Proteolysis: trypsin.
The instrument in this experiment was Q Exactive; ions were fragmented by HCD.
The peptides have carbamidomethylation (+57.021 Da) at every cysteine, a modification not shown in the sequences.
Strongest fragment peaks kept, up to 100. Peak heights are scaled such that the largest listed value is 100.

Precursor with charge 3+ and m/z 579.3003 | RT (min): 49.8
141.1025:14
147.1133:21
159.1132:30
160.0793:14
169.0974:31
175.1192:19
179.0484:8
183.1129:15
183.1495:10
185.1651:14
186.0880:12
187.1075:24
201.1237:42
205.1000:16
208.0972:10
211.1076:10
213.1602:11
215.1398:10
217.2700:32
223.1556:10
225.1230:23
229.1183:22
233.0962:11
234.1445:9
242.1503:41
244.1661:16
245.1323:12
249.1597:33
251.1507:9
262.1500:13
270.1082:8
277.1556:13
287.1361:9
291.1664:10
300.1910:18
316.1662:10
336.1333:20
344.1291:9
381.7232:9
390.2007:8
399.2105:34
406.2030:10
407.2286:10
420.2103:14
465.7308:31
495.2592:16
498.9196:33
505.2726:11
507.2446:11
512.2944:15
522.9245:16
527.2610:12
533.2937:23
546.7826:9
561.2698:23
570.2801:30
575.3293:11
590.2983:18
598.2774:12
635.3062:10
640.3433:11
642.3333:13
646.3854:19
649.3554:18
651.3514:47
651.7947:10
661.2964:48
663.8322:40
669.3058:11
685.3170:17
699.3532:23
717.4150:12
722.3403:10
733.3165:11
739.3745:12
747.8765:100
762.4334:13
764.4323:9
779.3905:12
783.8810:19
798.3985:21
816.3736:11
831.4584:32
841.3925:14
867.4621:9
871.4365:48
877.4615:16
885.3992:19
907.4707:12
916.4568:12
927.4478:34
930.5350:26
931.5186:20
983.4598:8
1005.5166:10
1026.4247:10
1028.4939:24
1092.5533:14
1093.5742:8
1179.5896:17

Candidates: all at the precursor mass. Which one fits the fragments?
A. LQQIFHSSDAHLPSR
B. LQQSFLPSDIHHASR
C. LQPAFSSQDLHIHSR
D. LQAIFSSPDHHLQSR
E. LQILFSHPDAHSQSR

Result: C, LQPAFSSQDLHIHSR. Matched fragment ions of the b and y series: 4 for A, 5 for B, 17 for C, 5 for D and 4 for E.

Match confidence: firm
Fragment annotation:
747.8765: y13^2+
242.1503: b2
663.8322: y11^2+
399.2105: y3
498.9196: y13^3+
225.1230: b2-17
699.3532: y12^2+
175.1192: y1
649.3554: y5
590.2983: y10^2+
1179.5896: y10
877.4615: y7
512.2944: y4
1092.5533: y9
762.4334: y6
262.1500: y2
1005.5166: y8
316.1662: internal PAF
381.7232: y6^2+
546.7826: y9^2+
Probable second peptide in the scan: EVVNAIIESGK [z=2] - y1 147.1133, b2 229.1183, y3 291.1664, y4 420.2103, y5 533.2937, y7 717.4150, y8 831.4584